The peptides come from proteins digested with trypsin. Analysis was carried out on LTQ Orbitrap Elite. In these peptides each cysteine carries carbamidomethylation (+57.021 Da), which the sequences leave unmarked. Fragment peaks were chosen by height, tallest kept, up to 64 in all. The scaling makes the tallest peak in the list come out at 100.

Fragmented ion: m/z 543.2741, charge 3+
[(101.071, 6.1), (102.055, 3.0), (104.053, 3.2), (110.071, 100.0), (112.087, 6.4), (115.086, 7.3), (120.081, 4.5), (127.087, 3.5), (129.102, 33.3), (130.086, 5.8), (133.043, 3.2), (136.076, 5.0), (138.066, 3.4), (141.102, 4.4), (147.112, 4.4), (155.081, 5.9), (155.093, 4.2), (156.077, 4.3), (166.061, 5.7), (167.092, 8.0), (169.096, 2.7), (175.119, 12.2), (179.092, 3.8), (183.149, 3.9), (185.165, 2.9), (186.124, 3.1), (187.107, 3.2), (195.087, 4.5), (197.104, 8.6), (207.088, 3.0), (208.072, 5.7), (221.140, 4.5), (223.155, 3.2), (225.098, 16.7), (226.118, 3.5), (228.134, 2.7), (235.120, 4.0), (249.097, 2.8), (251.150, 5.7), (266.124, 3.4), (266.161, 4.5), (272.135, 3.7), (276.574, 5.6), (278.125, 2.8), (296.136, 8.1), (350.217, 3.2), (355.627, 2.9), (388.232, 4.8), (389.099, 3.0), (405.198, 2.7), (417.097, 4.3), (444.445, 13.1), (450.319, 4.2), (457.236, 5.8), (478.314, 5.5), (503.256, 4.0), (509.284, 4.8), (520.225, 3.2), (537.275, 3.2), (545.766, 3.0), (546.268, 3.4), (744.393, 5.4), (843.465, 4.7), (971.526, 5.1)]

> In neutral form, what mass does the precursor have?
Applying (m/z − 1.00728) × 3 yields 1626.800 Da.

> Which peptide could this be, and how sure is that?
SHASHHQVQLDVNR
How sure: 99%

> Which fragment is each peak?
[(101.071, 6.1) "immonium Q", (102.055, 3.0) "unassigned", (104.053, 3.2) "unassigned", (110.071, 100.0) "immonium H", (112.087, 6.4) "immonium R-NH3", (115.086, 7.3) "unassigned", (120.081, 4.5) "unassigned", (127.087, 3.5) "unassigned", (129.102, 33.3) "unassigned", (130.086, 5.8) "unassigned", (133.043, 3.2) "unassigned", (136.076, 5.0) "unassigned", (138.066, 3.4) "unassigned", (141.102, 4.4) "unassigned", (147.112, 4.4) "unassigned", (155.081, 5.9) "unassigned", (155.093, 4.2) "unassigned", (156.077, 4.3) "unassigned", (166.061, 5.7) "unassigned", (167.092, 8.0) "unassigned", (169.096, 2.7) "unassigned", (175.119, 12.2) "y1", (179.092, 3.8) "unassigned", (183.149, 3.9) "unassigned", (185.165, 2.9) "unassigned", (186.124, 3.1) "unassigned", (187.107, 3.2) "unassigned", (195.087, 4.5) "unassigned", (197.104, 8.6) "a2", (207.088, 3.0) "b2-H2O", (208.072, 5.7) "unassigned", (221.140, 4.5) "unassigned", (223.155, 3.2) "unassigned", (225.098, 16.7) "b2", (226.118, 3.5) "unassigned", (228.134, 2.7) "int(QV)", (235.120, 4.0) "unassigned", (249.097, 2.8) "unassigned", (251.150, 5.7) "unassigned", (266.124, 3.4) "int(HQ)", (266.161, 4.5) "unassigned", (272.135, 3.7) "y2-NH3", (276.574, 5.6) "unassigned", (278.125, 2.8) "b3-H2O", (296.136, 8.1) "b3", (350.217, 3.2) "unassigned", (355.627, 2.9) "unassigned", (388.232, 4.8) "y3", (389.099, 3.0) "unassigned", (405.198, 2.7) "unassigned", (417.097, 4.3) "unassigned", (444.445, 13.1) "unassigned", (450.319, 4.2) "unassigned", (457.236, 5.8) "unassigned", (478.314, 5.5) "unassigned", (503.256, 4.0) "y4", (509.284, 4.8) "unassigned", (520.225, 3.2) "b5", (537.275, 3.2) "precursor-H2O^3+", (545.766, 3.0) "unassigned", (546.268, 3.4) "unassigned", (744.393, 5.4) "y6", (843.465, 4.7) "y7", (971.526, 5.1) "y8"]

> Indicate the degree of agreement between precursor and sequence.
Theoretical m/z = 543.2731, thus error = +1.8 ppm.

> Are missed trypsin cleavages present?
No.